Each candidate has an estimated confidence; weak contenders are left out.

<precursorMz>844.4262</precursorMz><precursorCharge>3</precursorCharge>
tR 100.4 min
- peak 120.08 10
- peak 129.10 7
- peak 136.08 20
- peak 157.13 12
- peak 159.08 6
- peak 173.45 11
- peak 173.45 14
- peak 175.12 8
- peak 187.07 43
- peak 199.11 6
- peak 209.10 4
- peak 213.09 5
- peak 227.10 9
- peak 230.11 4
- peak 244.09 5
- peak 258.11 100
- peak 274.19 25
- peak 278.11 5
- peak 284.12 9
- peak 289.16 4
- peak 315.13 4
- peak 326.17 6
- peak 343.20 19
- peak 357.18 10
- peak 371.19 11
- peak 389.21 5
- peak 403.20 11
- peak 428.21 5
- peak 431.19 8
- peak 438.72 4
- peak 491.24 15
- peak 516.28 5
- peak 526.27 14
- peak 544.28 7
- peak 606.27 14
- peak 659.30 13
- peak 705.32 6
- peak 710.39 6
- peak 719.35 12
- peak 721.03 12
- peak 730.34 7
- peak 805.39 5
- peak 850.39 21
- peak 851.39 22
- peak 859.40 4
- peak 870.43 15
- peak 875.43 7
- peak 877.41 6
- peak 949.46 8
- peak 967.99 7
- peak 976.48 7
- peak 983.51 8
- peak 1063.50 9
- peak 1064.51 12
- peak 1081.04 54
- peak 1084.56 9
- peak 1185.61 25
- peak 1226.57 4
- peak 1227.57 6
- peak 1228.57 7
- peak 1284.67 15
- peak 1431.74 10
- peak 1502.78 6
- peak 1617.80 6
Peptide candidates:
#1 GEAIPEGFLDAFVTTLC[Carbamidomethyl]AIHDVR, 0.99
Chemical formula: C113H175N29O35S
Precursor mass error: +1.6 ppm
Matched intensity: 59%
Bonds covered: 17 of 22
Taxon: Sulfurospirillum multivorans
Stretches of unproven order: G1-E2, P5-E6, G7-L9, A18-I19
Peaks accounted for:
mz,ion
120.08,F immonium
159.08,a2
175.12,y1
187.07,b2
199.11,internal-PE-CO
227.10,internal-PE
230.11,a3
258.11,b3
274.19,y2
284.12,internal-PEG
343.20,a4
371.19,b4
389.21,y3
431.19,internal-PEGF
526.27,y4
544.28,internal-PEGFL
659.30,internal-PEGFLD
710.39,y6
870.43,y7
967.99,y17²⁺
983.51,y8
1081.04,y19²⁺
1084.56,y9
1185.61,y10
1284.67,y11
1431.74,y12
1502.78,y13
1617.80,y14
Probable second peptide in the scan: QEVNSFVALGADAYNVMLDAMNR, 3+, precursor 843.40. Ions: y2 289.16, b3 357.18, y4 491.24, y5 606.27, b6 705.32, y6 719.35, y7 850.39, b8 875.43, y8 949.46, y9 1063.50, y10 1226.57

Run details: Organisms in this study: Sulfurospirillum multivorans and Sulfurospirillum cavolei NBRC 109482. Conditions of this sample: material: cells; extract: crude extract, short SDS gel cleanup. Cleavage enzyme: trypsin. Instrument: Orbitrap Fusion, HCD.